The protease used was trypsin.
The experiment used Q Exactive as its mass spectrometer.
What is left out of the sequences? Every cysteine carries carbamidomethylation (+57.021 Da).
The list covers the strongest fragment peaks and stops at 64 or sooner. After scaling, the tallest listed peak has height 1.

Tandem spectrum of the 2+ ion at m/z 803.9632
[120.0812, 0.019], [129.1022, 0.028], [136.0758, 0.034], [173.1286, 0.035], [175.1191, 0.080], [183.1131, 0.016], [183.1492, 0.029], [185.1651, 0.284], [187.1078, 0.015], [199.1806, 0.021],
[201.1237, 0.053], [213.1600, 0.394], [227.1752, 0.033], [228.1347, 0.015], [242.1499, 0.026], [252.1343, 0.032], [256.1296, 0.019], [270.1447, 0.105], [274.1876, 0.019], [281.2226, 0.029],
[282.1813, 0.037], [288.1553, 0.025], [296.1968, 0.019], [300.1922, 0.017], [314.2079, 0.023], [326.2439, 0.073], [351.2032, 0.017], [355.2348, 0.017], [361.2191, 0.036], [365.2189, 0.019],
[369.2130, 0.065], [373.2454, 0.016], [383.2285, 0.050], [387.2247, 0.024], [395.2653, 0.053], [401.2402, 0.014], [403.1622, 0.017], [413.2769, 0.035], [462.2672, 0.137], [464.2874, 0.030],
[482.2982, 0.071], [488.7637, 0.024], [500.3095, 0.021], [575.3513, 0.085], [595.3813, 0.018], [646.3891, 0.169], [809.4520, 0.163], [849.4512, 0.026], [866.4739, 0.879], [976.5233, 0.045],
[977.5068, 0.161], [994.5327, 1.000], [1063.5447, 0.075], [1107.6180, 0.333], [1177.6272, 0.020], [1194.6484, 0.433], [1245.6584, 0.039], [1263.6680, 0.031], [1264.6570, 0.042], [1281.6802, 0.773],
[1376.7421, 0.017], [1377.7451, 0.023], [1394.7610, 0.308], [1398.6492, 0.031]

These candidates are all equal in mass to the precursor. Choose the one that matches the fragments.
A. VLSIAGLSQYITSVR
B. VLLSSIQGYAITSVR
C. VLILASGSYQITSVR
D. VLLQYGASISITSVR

It's B: VLLSSIQGYAITSVR.

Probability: 0.99
Peaks accounted for: 136.0758 [imm. Y] | 173.1286 [internal LS-CO] | 175.1191 [y_1] | 183.1131 [internal LS-H2O] | 185.1651 [a_2] | 187.1078 [internal SV] | 199.1806 [internal LL-CO] | 201.1237 [internal LS] | 213.1600 [b_2] | 227.1752 [internal LL] | 242.1499 [internal IQ] | 270.1447 [internal LSS-H2O] | 274.1876 [y_2] | 288.1553 [internal LSS] | 296.1968 [internal LLS-H2O] | 314.2079 [internal LLS] | 326.2439 [b_3] | 361.2191 [y_3] | 395.2653 [b_4-H2O] | 401.2402 [internal LLSS] | 413.2769 [b_4] | 462.2672 [y_4] | 482.2982 [b_5-H2O] | 488.7637 [y_9-H2O++] | 500.3095 [b_5] | 575.3513 [y_5] | 595.3813 [b_6-H2O] | 646.3891 [y_6] | 809.4520 [y_7] | 849.4512 [y_8-NH3] | 866.4739 [y_8] | 976.5233 [y_9-H2O] | 977.5068 [y_9-NH3] | 994.5327 [y_9] | 1107.6180 [y_10] | 1177.6272 [y_11-NH3] | 1194.6484 [y_11] | 1263.6680 [y_12-H2O] | 1264.6570 [y_12-NH3] | 1281.6802 [y_12] | 1376.7421 [y_13-H2O] | 1377.7451 [y_13-NH3] | 1394.7610 [y_13]